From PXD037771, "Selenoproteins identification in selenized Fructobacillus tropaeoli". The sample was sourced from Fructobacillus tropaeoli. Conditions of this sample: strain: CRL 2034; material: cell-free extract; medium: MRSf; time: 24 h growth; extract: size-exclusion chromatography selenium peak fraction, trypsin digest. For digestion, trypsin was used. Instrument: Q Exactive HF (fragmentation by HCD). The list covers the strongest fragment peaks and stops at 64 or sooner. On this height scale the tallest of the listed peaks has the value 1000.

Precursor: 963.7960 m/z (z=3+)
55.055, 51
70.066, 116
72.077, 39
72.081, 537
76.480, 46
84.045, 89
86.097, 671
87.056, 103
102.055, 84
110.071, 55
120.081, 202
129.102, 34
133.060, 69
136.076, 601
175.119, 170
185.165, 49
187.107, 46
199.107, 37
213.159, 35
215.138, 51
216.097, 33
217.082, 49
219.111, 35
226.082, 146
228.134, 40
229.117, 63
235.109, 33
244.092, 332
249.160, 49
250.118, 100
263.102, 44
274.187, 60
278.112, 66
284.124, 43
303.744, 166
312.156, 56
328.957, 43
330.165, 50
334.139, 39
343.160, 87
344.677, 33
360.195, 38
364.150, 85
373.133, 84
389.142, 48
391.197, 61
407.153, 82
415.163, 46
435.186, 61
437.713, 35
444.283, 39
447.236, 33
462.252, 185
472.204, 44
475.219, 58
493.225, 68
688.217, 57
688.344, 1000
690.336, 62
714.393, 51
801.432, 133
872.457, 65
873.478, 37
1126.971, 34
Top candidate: DQEVAHQDLVENYLTDFALPEGMVR, 90%
Chemical formula: C126H193N33O43S | Error: +0.4 ppm | Explained intensity: 85% | Bonds covered: 9 of 24 | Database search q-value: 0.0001
Matched peaks: imm(P) = 70.07; imm(V) = 72.08; imm(E-H2O) = 84.05; imm(L/I) = 86.10; imm(N) = 87.06; imm(E) = 102.06; imm(H) = 110.07; imm(F) = 120.08; imm(Y) = 136.08; y1 = 175.12; LV-CO internal = 185.17; LV internal = 213.16; LT internal = 215.14; a2 = 216.10; TD internal = 217.08; FA internal = 219.11; b2-H2O = 226.08; EV internal = 229.12; DF-CO internal = 235.11; b2 = 244.09; NY-CO internal = 250.12; DF internal = 263.10; y2 = 274.19; NY internal = 278.11; PEG internal = 284.12; LTD-H2O internal = 312.16; LTD internal = 330.17; DFA internal = 334.14; VEN internal = 343.16; y6++ = 344.68; TDF internal = 364.15; b3 = 373.13; ENY-H2O internal = 389.14; NYL internal = 391.20; ENY internal = 407.15; PEGM internal = 415.16; TDFA internal = 435.19; y4 = 462.25; b4 = 472.20; YLTD internal = 493.23; y6 = 688.34; y7 = 801.43; y8 = 872.46